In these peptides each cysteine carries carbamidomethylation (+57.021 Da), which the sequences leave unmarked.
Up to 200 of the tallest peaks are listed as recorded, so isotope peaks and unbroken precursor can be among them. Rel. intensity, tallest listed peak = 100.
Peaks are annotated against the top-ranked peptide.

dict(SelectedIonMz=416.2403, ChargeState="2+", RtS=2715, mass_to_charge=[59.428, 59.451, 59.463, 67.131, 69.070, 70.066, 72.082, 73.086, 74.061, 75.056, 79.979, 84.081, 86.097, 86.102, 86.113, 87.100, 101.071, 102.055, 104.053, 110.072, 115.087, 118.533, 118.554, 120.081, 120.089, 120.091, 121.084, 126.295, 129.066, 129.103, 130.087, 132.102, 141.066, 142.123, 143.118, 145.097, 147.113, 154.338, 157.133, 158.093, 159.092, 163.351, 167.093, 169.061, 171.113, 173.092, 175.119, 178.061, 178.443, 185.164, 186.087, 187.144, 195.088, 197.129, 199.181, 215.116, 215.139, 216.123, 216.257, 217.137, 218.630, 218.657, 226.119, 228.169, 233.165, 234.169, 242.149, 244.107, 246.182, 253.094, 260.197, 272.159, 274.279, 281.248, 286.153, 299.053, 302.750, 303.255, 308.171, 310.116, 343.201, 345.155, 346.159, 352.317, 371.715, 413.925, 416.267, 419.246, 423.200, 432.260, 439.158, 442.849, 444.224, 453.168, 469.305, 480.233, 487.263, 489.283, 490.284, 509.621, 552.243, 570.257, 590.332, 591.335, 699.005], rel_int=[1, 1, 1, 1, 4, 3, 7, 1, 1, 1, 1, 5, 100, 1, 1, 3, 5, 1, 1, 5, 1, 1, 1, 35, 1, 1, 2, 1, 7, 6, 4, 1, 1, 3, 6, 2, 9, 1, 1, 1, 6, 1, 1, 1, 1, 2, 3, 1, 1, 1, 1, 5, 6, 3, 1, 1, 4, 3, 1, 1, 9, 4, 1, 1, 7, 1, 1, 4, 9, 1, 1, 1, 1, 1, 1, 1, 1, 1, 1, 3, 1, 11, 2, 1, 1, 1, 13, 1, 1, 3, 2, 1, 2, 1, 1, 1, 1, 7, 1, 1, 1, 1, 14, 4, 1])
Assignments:
* 147.113 = y1 +K
* 246.182 = y2 +V
* 432.260 = y3 +W
* 489.283 = y4 +G
* 590.332 = y5 +T
* 129.066 = b2 +AG
* 242.149 = b3 +I
* 343.201 = b4 +T
* 129.103 = y1-H2O
* 130.087 = y1-NH3
* 228.169 = y2-H2O
* 371.715 = y7-H2O 2+
* 101.071 = a2
* 143.118 = int(GI-CO)
* 171.113 = int(GI)
* 187.144 = int(IT-CO)
* 197.129 = int(IT-H2O)
* 215.139 = int(IT)
* 244.107 = int(GW)
* 272.159 = int(GIT)
* 286.153 = int(WV)
* 345.155 = int(TGW)
* 444.224 = int(TGWV)
* 72.082 = imm V
* 74.061 = imm T
* 84.081 = imm K-NH3
* 86.097 = imm L/I
* 159.092 = imm W
* 73.086 = imm V M+1
* 87.100 = imm L/I M+1
* 346.159 = int(TGW) M+1
* 490.284 = y4 M+1
* 591.335 = y5 M+1
Best candidate: AGITGWVK
Estimated confidence: high
Modified residues: none
Calculated mass: 830.4650 Da
Bond coverage: 6 of 7
Protein match: acylphosphatase (BcDNA:RH62365, Q9VMR9)
Species: Drosophila melanogaster
Residues the ladder does not order: A1-G2

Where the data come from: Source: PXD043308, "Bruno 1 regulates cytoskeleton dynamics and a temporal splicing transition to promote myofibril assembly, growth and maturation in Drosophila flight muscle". The sample was taken from Drosophila melanogaster. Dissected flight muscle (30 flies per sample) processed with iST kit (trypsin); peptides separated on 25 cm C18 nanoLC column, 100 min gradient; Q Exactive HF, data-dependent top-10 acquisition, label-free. Sample details: material: flight muscle. For digestion, trypsin was used. The mass spectrometer used was Q Exactive HF, with HCD as the fragmentation method.